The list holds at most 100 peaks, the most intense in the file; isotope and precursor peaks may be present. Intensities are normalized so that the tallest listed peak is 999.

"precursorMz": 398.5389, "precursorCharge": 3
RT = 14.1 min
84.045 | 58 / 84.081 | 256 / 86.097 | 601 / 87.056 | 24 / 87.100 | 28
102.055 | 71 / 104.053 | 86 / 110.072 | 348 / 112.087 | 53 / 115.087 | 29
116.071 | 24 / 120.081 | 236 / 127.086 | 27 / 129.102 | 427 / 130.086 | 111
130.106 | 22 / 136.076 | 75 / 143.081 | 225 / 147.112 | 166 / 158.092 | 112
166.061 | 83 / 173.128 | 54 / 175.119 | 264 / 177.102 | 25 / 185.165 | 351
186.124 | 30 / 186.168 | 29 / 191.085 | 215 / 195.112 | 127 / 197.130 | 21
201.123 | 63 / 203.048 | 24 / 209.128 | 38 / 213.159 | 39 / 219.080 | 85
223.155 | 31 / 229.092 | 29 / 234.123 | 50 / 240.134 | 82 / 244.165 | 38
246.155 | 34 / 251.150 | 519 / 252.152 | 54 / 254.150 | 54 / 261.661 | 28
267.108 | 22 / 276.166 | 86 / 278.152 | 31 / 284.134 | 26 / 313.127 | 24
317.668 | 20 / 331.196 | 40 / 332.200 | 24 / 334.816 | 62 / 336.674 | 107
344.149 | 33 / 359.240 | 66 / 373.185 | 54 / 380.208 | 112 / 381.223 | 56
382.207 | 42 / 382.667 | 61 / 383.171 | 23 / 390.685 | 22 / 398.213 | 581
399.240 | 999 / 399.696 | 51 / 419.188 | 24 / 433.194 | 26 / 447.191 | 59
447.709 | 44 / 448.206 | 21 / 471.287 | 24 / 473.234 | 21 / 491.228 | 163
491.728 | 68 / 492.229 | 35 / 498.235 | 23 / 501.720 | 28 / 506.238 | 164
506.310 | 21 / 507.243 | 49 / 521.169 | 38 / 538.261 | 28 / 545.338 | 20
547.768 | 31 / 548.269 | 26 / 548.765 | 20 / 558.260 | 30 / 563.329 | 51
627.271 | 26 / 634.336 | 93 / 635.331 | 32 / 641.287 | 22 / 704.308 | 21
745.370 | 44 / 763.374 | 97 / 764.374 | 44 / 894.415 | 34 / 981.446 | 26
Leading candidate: VISMEKGGNMK, 0.99
Modifications: none; Chemical formula: C49H88N14O16S2; Calculated mass: 1192.5944 Da; Error: +0.4 ppm; Matched intensity: 36%; Neutral mass: 1192.595 Da; Order not shown by the fragments: G7-N9
Assignments:
m/z 147.11: y1
m/z 278.15: y2
m/z 506.24: y5
m/z 634.34: y6
m/z 317.67: y6^2
m/z 763.37: y7
m/z 894.42: y8
m/z 447.71: y8^2
m/z 981.45: y9
m/z 491.23: y9^2
m/z 547.77: y10^2
m/z 213.16: b2
m/z 129.10: y1-H2O
m/z 130.09: y1-NH3
m/z 745.37: y7-H2O
m/z 373.19: y7-H2O^2
m/z 185.17: a2
m/z 229.09: internal GGN
m/z 84.05: Imm-E-H2O
m/z 84.08: Imm-K-NH3
m/z 86.10: Imm-L/I
m/z 87.06: Imm-N
m/z 102.06: Imm-E
m/z 104.05: Imm-M
m/z 87.10: Imm-L/I 13C
m/z 130.11: y1-H2O 13C
m/z 186.17: a2 13C
m/z 448.21: y8^2 13C
m/z 491.73: y9^2 13C
m/z 492.23: y9^2 13C2
m/z 507.24: y5 13C
m/z 548.27: y10^2 13C
m/z 764.37: y7 13C

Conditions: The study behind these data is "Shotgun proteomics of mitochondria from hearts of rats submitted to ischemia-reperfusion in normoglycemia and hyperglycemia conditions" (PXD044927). Sample from Rattus norvegicus. Study of how hyperglycemia affects heart sensitivity to ischemia-reperfusion. Isolated rat hearts were perfused ex vivo with normoglycemic or hyperglycemic Krebs-Henseleit buffer and submitted to ischemia-reperfusion, and cardiac mitochondria were analysed by label-free shotgun proteomics. The sample: material: cardiac mitochondria; treatment: ex vivo ischemia-reperfusion; medium: hyperglycemic Krebs-Henseleit buffer. Cleaved with trypsin. Spectrometer: Q Exactive HF.